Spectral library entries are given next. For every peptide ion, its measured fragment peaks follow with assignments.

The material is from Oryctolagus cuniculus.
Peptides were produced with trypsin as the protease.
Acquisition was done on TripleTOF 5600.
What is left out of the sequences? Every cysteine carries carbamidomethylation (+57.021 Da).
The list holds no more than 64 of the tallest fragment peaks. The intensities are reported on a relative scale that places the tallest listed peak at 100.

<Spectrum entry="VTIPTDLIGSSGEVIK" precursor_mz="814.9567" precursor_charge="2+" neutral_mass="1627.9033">
<mz_array>110.071 120.082 129.102 136.076 143.119 147.113 171.112 173.127 181.096 183.113 185.159 199.110 201.123 226.119 227.104 229.120 237.130 240.133 244.130 246.132 258.100 272.184 274.102 286.141 296.127 297.134 298.147 314.134 325.196 341.147 357.173 369.187 373.173 384.182 397.225 399.225 400.161 409.222 418.163 427.216 458.262 474.194 510.266 546.258 549.257 566.362 588.222 602.319 630.294 632.348 639.304 658.352 666.312 719.396 743.385 776.412 844.369 884.446 889.493 1002.576 1056.534 1117.635 1218.649 1315.708</mz_array>
<intensity_array>60 36 31 32 51 20 40 28 28 41 24 20 57 40 28 28 20 24 20 20 20 20 32 43 38 24 20 100 20 28 23 23 20 30 20 68 20 33 32 64 16 20 20 20 20 25 20 20 41 24 16 24 24 36 24 81 20 38 84 20 24 20 49 93</intensity_array>
<ion>"" "" "y(1)-H2O+" "" "" "y(1)+" "" "a(2)+" "" "b(2)-H2O+" "" "" "b(2)+" "" "" "" "" "" "" "" "" "" "internal-SGE" "internal-GEV" "" "" "" "internal-PTD" "" "" "" "" "internal-SGEV" "" "" "internal-DLIG" "" "" "" "internal-IPTD" "" "" "" "" "" "" "" "" "" "" "" "y(13)++" "" "y(7)+" "" "y(8)+" "" "" "y(9)+" "y(10)+" "" "" "y(12)+" "y(13)+"</ion>
</Spectrum>
Confidence: secure, 99%

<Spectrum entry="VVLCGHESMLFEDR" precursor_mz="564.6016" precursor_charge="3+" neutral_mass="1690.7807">
<mz_array>110.073 120.084 129.105 133.086 136.076 144.083 158.092 171.095 171.150 175.122 183.150 195.083 199.077 213.103 228.169 233.171 240.138 249.094 252.100 253.098 257.159 258.149 267.106 290.152 300.145 337.102 339.206 341.154 392.255 419.194 440.214 468.207 481.195 485.310 566.266 597.250 618.332 619.317 651.312 666.315 679.346 690.792 714.419 728.386 729.365 747.321 747.390 748.372 783.361 807.420 810.374 828.446 860.453 897.425 901.519 942.452 973.570 974.545 1008.450 1013.463 1026.460 1143.655 1163.509 1220.494</mz_array>
<intensity_array>78 55 27 19 19 33 19 19 56 30 27 38 22 23 23 19 27 19 19 33 23 23 22 30 19 15 15 15 15 30 27 15 19 60 30 19 34 15 19 15 46 23 30 15 16 27 16 25 11 15 12 11 55 100 11 15 27 15 11 11 72 23 15 27</intensity_array>
<ion>"immonium H" "immonium F" "" "" "" "" "y(1)-NH3+" "" "a(2)+" "y(1)+" "" "" "" "" "" "" "" "" "" "" "" "" "" "y(2)+" "" "" "" "" "" "y(3)+" "y(7)-H2O++" "internal-LCGH" "" "" "y(4)+" "" "" "" "" "" "y(5)+" "y(11)++" "" "" "" "y(12)++" "" "" "" "" "y(6)+" "" "" "y(7)+" "" "" "" "" "y(8)-H2O+" "b(9)+" "y(8)+" "" "y(9)+" ""</ion>
</Spectrum>
Confidence: secure, 99%